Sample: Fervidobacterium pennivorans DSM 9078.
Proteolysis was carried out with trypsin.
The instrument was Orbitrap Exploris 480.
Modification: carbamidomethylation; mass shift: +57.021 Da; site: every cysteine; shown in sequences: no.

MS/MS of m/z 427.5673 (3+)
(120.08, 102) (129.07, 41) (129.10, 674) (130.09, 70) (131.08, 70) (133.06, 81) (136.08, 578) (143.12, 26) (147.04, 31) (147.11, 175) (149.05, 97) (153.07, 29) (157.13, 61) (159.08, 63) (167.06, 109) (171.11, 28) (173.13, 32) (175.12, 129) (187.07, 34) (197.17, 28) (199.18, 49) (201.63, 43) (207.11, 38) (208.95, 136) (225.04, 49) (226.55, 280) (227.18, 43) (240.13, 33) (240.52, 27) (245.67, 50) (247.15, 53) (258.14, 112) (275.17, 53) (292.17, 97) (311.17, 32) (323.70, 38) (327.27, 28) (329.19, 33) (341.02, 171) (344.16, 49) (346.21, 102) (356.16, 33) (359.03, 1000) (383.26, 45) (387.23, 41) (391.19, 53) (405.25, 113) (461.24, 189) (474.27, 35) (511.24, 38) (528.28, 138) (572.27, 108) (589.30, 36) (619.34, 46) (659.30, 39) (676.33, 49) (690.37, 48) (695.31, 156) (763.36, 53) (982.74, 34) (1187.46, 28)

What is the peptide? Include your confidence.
{"YKIISSQDAQK": "99%"}

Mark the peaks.
y1+ at 147.11 | y2+ at 275.17 | y3+ at 346.21 | y4+ at 461.24 | y5+ at 589.30 | y6+ at 676.33 | y7+ at 763.36 | b2+ at 292.17 | b3+ at 405.25 | y1-H2O+ at 129.10 | y1-NH3+ at 130.09 | y2-NH3+ at 258.14 | y5-NH3+ at 572.27 | y6-NH3+ at 659.30 | immonium Y at 136.08

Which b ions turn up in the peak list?
b2 and b3.

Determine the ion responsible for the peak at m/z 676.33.
m/z 676.33 corresponds to y6+, i.e. the last 6 residues (SQDAQK), charge 1+.

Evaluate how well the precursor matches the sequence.
The theoretical value, m/z 427.5663, yields a relative error of +2.2 ppm.

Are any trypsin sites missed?
The missed-cleavage count is 1, with no cut after K2.